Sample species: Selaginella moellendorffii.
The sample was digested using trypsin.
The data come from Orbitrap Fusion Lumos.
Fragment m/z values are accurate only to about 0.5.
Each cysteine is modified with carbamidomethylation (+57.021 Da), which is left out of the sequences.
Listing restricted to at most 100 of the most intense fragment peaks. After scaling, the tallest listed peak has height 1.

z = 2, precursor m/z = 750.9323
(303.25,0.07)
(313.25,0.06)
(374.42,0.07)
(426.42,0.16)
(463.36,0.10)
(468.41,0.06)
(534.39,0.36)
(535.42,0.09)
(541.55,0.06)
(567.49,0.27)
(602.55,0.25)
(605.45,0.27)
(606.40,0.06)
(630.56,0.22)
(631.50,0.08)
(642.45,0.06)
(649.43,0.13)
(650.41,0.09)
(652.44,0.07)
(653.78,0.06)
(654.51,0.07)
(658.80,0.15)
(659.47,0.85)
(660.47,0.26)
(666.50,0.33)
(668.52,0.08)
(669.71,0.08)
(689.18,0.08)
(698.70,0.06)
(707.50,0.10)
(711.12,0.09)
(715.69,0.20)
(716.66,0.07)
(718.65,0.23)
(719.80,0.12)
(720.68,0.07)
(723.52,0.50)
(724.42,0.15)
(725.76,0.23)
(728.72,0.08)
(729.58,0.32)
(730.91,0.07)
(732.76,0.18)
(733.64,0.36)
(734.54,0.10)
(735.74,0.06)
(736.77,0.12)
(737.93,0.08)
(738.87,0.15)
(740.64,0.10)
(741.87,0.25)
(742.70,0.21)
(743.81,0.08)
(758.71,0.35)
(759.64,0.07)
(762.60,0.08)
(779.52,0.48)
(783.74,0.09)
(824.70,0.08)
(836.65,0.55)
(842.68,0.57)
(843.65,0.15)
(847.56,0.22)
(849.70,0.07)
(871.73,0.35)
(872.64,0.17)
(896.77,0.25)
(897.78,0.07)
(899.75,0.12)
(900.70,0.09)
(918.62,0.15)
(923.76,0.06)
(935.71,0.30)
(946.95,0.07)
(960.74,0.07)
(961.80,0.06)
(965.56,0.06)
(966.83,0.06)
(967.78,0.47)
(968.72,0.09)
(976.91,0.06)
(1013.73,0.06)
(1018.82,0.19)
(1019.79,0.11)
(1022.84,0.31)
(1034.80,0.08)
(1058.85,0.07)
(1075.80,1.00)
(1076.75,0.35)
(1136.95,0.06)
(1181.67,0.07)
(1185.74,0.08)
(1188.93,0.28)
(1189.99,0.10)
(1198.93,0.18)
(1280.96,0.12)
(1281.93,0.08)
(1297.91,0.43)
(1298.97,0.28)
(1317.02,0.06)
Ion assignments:
303.25,y3
374.42,y4
602.55,y6
659.47,y7
758.71,y8
871.73,y9
1018.82,y10
1075.80,y11
1188.93,y12
1317.02,y14
313.25,b4
426.42,b5
630.56,b7
842.68,b9
899.75,b10
1013.73,b11
1198.93,b13
1297.91,b14
642.45,y7-NH3
1058.85,y11-NH3
824.70,b9-H2O
1280.96,b14-NH3
715.69,y15++ or a8
631.50,b7 iso1
660.47,y7 iso1
759.64,y8 iso1
843.65,b9 iso1
872.64,y9 iso1
900.70,b10 iso1
1019.79,y10 iso1
1076.75,y11 iso1
1189.99,y12 iso1
1281.93,b14-NH3 iso1
1298.97,b14 iso1
Top hit: AIGAIGFIVGNNAVGK
ID confidence: high
Modifications: none; Mass error: +2.7 ppm; Share of listed intensity explained: 43%; Cleavages seen: 12 of 15; Precursor neutral mass: 1499.850 Da; Order taken from the database: A1-I2, G3-A4, G15-K16